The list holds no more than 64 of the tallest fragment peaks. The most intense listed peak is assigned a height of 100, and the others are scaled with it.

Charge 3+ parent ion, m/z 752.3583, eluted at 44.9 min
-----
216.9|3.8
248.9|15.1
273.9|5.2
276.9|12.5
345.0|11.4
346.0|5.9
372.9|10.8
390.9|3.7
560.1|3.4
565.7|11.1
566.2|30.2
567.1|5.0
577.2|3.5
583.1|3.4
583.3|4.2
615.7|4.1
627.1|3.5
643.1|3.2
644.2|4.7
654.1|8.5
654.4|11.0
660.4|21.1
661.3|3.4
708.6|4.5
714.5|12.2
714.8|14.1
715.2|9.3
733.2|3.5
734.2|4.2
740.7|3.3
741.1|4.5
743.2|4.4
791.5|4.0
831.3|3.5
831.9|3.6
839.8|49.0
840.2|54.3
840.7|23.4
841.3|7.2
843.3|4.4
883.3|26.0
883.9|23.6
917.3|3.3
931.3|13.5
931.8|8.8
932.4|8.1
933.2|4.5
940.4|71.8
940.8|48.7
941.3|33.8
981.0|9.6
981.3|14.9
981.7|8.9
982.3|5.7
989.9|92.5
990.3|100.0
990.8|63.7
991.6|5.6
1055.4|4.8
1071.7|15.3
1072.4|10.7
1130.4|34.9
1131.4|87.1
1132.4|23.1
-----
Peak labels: 843.3 -> y7 | 791.5 -> y15++ | 840.2 -> y16++ | 883.3 -> y17++ | 940.4 -> y18++ | 990.3 -> y19++ | 1071.7 -> y20++ | 714.8 -> y20+++ | 276.9 -> b2 | 981.0 -> y19-H2O++
Proposed peptide: IYVNSPGGHVESGDSIHDMIK
Confidence: highly likely, 90%
PTMs: none
Molecular formula: C97H151N27O33S
Cleavages seen: 7 of 20
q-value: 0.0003

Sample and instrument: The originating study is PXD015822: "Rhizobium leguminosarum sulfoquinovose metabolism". The biological material was derived from Rhizobium cf. leguminosarum. Conditions of this sample: material: whole cell lysate; treatment: sulfoquinovose. Peptides were generated by digestion with trypsin. How were the spectra acquired? On LTQ Orbitrap Elite, using CID. MS2 resolution: low (0.5 m/z tolerance).